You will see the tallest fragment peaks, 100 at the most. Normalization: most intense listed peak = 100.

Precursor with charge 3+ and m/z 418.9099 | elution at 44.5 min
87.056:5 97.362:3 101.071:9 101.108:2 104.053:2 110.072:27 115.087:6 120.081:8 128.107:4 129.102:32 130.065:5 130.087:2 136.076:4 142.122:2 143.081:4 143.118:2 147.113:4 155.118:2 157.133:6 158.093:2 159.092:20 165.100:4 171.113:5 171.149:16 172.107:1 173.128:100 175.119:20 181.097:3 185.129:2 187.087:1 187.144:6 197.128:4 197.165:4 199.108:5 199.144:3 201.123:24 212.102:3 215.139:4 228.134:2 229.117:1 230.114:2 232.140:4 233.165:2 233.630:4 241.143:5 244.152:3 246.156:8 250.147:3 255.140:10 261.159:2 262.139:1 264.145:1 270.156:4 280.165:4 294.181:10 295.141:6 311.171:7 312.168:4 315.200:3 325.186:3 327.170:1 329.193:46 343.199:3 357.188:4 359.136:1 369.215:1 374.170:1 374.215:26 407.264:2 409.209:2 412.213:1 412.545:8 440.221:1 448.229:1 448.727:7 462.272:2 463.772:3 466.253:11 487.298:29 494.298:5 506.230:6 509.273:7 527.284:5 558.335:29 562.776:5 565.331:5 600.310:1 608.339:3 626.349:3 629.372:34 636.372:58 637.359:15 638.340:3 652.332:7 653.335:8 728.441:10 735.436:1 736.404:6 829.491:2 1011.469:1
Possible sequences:
1. LTNPTVAALQAR: 99%
Modifications: none; Precursor mass error: -1.0 ppm; Explained intensity: 28%; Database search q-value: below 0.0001; Source protein: O-acetylhomoserine sulfhydrolase (Pden_1933, A1B3D2); Residues: 59-70; Organism: Paracoccus denitrificans; Order taken from the database: L1-T2
Annotation:
87.056,N immonium
101.071,Q immonium
158.093,y1-NH3
175.119,y1
187.144,a2
197.128,b2-H2O
215.139,b2
244.152,y4++
246.156,y2
311.171,b3-H2O
343.199,internal TVAA
357.188,y3-NH3
369.215,internal PTVA
374.215,y3
409.209,b4-NH3
463.772,y9++
487.298,y4
509.273,b5-H2O
527.284,b5
558.335,y5
608.339,b6-H2O
626.349,b6
629.372,y6
728.441,y7
829.491,y8
Apparently also in the isolation window: KLDGWWHPGR [z=3] - y2 232.140, y3 329.193, y4 466.253, b5 600.310, y5 652.332

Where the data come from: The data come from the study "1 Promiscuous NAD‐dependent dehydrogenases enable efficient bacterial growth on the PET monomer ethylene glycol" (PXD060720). The sample derives from Paracoccus denitrificans SD1. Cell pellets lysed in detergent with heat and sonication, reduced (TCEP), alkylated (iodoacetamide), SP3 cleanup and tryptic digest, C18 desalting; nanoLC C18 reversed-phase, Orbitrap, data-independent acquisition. The sample: material: cells. Digestion protease: trypsin. Acquisition: HCD on Orbitrap Exploris 480.